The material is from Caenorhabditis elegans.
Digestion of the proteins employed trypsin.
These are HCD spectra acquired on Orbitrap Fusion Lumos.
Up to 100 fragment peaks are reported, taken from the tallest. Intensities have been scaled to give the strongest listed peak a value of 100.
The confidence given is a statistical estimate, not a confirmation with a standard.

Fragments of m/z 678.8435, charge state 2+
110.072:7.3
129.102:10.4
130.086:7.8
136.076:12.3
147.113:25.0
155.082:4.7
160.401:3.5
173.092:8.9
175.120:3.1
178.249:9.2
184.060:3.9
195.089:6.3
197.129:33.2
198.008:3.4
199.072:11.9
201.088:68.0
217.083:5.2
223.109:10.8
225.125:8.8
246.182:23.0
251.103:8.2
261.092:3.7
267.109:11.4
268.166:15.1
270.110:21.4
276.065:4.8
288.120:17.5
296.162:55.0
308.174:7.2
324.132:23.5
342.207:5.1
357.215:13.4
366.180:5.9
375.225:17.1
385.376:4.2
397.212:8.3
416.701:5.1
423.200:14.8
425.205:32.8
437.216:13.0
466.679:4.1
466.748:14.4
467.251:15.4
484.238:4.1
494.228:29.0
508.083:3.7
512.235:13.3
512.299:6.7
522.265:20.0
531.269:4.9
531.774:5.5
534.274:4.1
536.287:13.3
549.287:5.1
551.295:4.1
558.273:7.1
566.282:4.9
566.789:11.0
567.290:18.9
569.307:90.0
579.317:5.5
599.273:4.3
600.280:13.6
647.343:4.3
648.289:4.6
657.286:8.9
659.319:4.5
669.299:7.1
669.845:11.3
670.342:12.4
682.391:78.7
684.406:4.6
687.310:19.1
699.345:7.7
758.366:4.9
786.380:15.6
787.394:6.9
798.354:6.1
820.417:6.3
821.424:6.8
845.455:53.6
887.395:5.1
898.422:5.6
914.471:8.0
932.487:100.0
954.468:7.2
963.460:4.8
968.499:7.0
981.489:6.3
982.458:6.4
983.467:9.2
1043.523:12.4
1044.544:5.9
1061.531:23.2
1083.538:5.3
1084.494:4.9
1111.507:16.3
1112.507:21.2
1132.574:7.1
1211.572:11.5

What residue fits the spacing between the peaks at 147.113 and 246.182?
For a gap of 99.069, the match is valine (V), with residue mass 99.068.

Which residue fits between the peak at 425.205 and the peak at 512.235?
The gap equals 87.030 and corresponds to serine (S), which has a residue mass of 87.032.

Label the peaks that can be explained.
147.113 y1 +K, 246.182 y2 +V, 375.225 y3 +E, 569.307 y5 +GH, 682.391 y6 +L, 845.455 y7 +Y, 932.487 y8 +S, 466.748 y8++, 1061.531 y9 +E, 531.269 y9++, 1132.574 y10 +A, 566.789 y10++, 225.125 b2 +(-17.03)-QI, 296.162 b3 +A, 425.205 b4 +E, 512.235 b5 +S, 1111.507 b10, 129.102 y1-H2O, 130.086 y1-NH3, 357.215 y3-H2O, 551.295 y5-H2O, 914.471 y8-H2O, 1043.523 y9-H2O, 522.265 y9-H2O++, 558.273 y10-NH3++, 494.228 b5-H2O, 657.286 b6-H2O, 197.129 a2, 268.166 a3, 397.212 a4, 669.845 parent-H2O++, 173.092 int(AE-CO), 195.089 int(GH), 199.072 int(ES-H2O), 201.088 int(AE), 217.083 int(ES), 223.109 int(SY-CO), 251.103 int(SY), 267.109 int(HE), 270.110 int(AES-H2O), 288.120 int(AES), 308.174 int(LGH), 324.132 int(GHE), 366.180 int(HEV), 423.200 int(GHEV), 437.216 int(LGHE), 110.072 imm H, 136.076 imm Y, 467.251 y8++ isotope, 531.774 y9++ isotope, 670.342 parent-H2O++ isotope, 1112.507 b10 isotope

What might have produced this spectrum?
(-17.03)-QIAESYLGHEVK
Match confidence: near certain, 99%